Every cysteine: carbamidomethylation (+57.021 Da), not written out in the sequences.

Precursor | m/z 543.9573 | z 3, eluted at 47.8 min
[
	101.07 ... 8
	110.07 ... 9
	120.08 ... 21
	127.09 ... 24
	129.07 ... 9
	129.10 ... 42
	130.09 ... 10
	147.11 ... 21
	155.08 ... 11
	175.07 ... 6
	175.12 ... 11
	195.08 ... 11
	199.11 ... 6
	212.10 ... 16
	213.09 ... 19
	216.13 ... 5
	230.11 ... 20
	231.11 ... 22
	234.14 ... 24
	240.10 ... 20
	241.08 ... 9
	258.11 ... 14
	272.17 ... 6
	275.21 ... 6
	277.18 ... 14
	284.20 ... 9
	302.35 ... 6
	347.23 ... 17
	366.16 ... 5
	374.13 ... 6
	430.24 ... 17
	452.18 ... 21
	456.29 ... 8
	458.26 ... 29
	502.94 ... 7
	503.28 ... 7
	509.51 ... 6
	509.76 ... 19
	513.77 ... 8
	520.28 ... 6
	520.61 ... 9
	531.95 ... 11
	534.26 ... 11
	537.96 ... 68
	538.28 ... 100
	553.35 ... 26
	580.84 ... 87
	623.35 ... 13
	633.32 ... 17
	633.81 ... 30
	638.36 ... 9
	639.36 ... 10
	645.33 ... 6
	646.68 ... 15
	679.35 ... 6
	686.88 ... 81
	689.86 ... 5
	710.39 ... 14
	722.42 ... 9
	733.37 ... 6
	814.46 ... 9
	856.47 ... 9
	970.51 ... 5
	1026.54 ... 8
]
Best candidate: QEPDKRPVFADISK 90%
Modifications: none
Calculated monoisotopic mass: 1628.8522 Da
Error: -1.3 ppm
Intensity explained: 62%
Bond coverage: 6 of 13
Source protein: Proto-oncogene tyrosine-protein kinase receptor Ret (RET, P07949)
Residues: 990-1003
Organism: Homo sapiens
Order not shown by the fragments: Q1-E2, K5-D11
Assignments: y1 = 147.11 | y2 = 234.14 | y3 = 347.23 | y10++ = 580.84 | y11++ = 638.36 | y12++ = 686.88 | y12+++ = 458.26 | b2 = 258.11 | y1-H2O = 129.10 | y1-NH3 = 130.09 | y2-H2O = 216.13 | b2-H2O = 240.10 | b2-NH3 = 241.08 | b4-H2O = 452.18 | b11-H2O++ = 633.32 | b11-NH3++ = 633.81 | b12-H2O++ = 689.86 | b13-H2O++ = 733.37 | a1 = 101.07 | a2 = 230.11 | p-H2O+++ = 537.96 | p-NH3+++ = 538.28 | internal-PD = 213.09 | immonium F = 120.08

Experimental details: Derived from Homo sapiens. Sample conditions: material: cultured breast cancer cells. Digestion enzyme: trypsin. The peptide ions were fragmented by HCD.